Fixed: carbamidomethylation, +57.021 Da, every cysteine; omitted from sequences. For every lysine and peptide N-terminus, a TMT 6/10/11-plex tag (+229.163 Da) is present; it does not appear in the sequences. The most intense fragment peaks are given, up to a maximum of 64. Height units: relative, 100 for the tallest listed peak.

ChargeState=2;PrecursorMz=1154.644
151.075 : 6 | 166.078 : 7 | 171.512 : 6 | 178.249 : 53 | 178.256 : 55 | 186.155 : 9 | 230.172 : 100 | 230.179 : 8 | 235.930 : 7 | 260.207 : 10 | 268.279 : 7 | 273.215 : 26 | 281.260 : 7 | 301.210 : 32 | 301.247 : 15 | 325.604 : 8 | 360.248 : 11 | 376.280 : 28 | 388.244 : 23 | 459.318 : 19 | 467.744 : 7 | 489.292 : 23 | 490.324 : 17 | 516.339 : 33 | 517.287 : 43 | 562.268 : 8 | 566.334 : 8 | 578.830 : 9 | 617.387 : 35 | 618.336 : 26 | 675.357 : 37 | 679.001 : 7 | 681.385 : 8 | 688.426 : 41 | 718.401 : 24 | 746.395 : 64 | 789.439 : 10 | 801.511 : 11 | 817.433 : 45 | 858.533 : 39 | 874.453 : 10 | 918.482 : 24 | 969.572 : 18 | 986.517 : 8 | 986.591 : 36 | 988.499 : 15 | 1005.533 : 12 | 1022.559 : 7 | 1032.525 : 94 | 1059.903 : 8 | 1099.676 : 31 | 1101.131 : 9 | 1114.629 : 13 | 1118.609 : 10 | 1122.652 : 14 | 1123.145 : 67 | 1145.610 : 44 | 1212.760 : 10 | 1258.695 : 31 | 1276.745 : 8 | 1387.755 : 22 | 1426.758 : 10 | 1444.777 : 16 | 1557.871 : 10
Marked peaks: 230.172 tag ion | 273.215 a1+ | 301.210 b1+ | 360.248 a2+ | 376.280 y1+ | 388.244 b2+ | 459.318 y2-CH4SO+ | 489.292 a3+ | 516.339 y3-CH4SO+ | 517.287 b3+ | 617.387 y4-CH4SO+ | 618.336 b4+ | 675.357 b5+ | 681.385 y4+ | 688.426 y5-CH4SO+ | 718.401 a6+ | 746.395 b6+ | 789.439 a7+ | 801.511 y6-CH4SO+ | 817.433 b7+ | 858.533 y7-CH4SO+ | 918.482 b8+ | 986.591 y8-CH4SO+ | 1032.525 b9+ | 1099.676 y9-CH4SO+ | 1145.610 b10+ | 1212.760 y10-CH4SO+ | 1258.695 b11+ | 1426.758 b13-NH3+
Proposed peptide: ASETGAATNIIQGLATGM[Oxidation]K
Chance of being right: 99%
Alternative assignments: none in contention
Elemental formula: C92[13C]8H172N24[15N]2O33S; Calculated mass: 2307.2510 Da; Bonds covered: 13 of 18; Species: Desulfitobacterium hafniense; Stretches of unproven order: Q12-A15, T16-M18

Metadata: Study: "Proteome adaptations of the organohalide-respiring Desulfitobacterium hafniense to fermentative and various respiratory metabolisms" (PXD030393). Species sampled: Desulfitobacterium hafniense DCB-2. Experimental condition: strain: DCB-2; material: cells; extract: OFF-Gel peptide fraction; fraction: 05. Peptides were generated by digestion with trypsin. Run on Orbitrap Fusion Lumos, fragmented with HCD.